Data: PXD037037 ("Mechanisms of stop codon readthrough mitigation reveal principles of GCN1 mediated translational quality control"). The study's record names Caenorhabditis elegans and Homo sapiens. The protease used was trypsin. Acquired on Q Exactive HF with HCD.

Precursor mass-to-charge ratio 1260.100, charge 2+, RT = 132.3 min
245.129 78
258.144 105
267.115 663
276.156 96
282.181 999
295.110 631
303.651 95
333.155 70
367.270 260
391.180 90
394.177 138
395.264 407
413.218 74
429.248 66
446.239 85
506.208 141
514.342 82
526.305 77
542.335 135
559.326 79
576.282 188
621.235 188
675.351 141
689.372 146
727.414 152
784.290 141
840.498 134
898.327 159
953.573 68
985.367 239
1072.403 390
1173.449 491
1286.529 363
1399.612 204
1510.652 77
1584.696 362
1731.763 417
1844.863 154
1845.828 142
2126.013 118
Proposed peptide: MYVPALIFGQLLTSSNYDDDEK
Estimated confidence: 0.99
Lower-ranked matches: none in contention
PTMs: none; Elemental formula: C113H171N25O38S; Matched intensity: 81%; Backbone bonds with an ion: 16 of 21; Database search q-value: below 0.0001; Organism: Homo sapiens; Precursor neutral mass: 2518.185 Da; Stretches of unproven order: M1-Y2, P4-L6, G9-Q10, E21-K22
Assigned peaks: y2 276.16, y3 391.18, y4 506.21, y5 621.24, y6 784.29, y7 898.33, y8 985.37, y9 1072.40, y10 1173.45, y11 1286.53, y12 1399.61, y14 1584.70, y15 1731.76, y16 1844.86, y19 2126.01, b2 295.11, b3 394.18, b6 675.35, y2-H2O 258.14, y13-NH3 1510.65, a2 267.12, int PAL 282.18, int FGQ 333.16, int PALI 395.26, int IFGQ 446.24, int PALIF 542.34